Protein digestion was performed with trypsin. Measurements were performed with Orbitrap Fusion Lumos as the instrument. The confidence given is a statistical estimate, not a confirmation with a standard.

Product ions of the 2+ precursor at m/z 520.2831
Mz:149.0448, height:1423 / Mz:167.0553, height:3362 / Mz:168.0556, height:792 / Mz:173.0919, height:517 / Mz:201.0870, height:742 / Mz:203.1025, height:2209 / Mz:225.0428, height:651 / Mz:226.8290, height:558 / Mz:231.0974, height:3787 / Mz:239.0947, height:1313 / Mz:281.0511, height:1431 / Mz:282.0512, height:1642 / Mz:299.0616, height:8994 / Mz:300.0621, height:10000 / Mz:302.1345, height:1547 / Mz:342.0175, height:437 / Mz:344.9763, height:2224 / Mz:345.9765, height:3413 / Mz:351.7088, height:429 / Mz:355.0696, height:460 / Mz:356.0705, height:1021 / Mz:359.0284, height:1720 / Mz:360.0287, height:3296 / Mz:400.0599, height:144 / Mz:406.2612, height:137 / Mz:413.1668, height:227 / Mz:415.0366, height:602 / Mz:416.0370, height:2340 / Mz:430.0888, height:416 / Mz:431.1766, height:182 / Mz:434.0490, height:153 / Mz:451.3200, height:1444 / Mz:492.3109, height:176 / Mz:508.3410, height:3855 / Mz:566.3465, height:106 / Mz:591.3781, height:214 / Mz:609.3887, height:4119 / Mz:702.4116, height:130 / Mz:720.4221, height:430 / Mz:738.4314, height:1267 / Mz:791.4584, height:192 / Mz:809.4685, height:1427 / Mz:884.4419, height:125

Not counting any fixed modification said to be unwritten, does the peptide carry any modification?
Yes, list a TMTpro tag on K7.

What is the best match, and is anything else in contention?
TEAETGK(+304.21)
Estimated probability: 0.99

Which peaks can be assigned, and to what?
609.3887 y3, 508.3410 y2, 231.0974 b2, 203.1025 a2, 302.1345 b3, 451.3200 y1, 809.4685 y5, 738.4314 y4, 720.4221 y4-H2O, 413.1668 b4-H2O, 591.3781 y3-H2O, 791.4584 y5-H2O, 431.1766 b4

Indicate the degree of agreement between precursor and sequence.
Calculated m/z: 520.2832; error: -0.1 ppm.

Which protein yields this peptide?
DNA gyrase subunit B (gyrB, Q6MRR8), residues 655 to 661.

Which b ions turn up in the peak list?
b2, b3 and b4.